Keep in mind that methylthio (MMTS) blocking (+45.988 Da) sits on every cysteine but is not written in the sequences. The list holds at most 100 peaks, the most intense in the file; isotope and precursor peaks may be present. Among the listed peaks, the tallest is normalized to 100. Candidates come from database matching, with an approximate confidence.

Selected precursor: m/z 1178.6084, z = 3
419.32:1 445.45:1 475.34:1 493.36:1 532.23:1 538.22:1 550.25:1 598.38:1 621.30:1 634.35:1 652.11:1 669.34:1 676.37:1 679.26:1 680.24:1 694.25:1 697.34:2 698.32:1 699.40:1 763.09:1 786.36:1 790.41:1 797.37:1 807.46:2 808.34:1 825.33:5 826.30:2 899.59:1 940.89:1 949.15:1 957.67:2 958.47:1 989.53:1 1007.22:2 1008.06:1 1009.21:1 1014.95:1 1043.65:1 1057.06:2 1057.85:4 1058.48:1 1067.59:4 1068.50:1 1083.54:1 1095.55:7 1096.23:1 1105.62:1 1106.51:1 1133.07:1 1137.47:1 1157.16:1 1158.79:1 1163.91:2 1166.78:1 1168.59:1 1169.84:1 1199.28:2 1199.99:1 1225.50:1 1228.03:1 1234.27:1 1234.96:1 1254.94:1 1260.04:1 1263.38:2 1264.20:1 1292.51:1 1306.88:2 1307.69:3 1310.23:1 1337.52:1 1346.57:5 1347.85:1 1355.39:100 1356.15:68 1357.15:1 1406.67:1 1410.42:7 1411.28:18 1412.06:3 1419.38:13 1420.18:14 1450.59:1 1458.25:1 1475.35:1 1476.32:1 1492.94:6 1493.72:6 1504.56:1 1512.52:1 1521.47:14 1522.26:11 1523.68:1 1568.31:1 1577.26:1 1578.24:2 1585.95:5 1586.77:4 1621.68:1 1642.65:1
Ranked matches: {"SYIEGFQPSQADVVVFNELNKTPALSTPNVLR": 0.99}
Chemical formula: C159H249N41O50 | Calculated monoisotopic mass: 3532.8202 Da | Precursor error: -4.8 ppm | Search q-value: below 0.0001 | Protein: Elongation factor 1-beta (BEMITA_LOCUS3988, A0A9P0A312) | Location: 23-54 | Protein's organism: Bemisia tabaci
Peak labels: {"697.34": "b(6)", "698.32": "b(6) isotope", "807.46": "b(7)-H2O", "808.34": "b(7)-H2O isotope", "825.33": "b(7)", "826.30": "b(7) isotope", "957.67": "y(17) 2+", "1007.22": "y(18) 2+", "1057.85": "y(29) 3+", "1067.59": "y(10)", "1068.50": "y(10) isotope", "1095.55": "y(30) 3+", "1163.91": "y(21) 2+", "1306.88": "y(24) 2+", "1355.39": "y(25) 2+", "1410.42": "y(26)-H2O 2+", "1419.38": "y(26) 2+", "1492.94": "y(27) 2+", "1493.72": "a(14)", "1521.47": "y(28) 2+", "1585.95": "y(29) 2+"}

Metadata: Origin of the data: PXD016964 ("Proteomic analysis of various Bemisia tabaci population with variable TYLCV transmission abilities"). The sample originates from Bemisia tabaci. Conditions of this sample: material: whole adult insects; medium: cotton seedlings. Enzymatic digestion was performed using trypsin. Data were collected on LTQ Orbitrap Velos. Fragment m/z values are accurate only to about 0.5.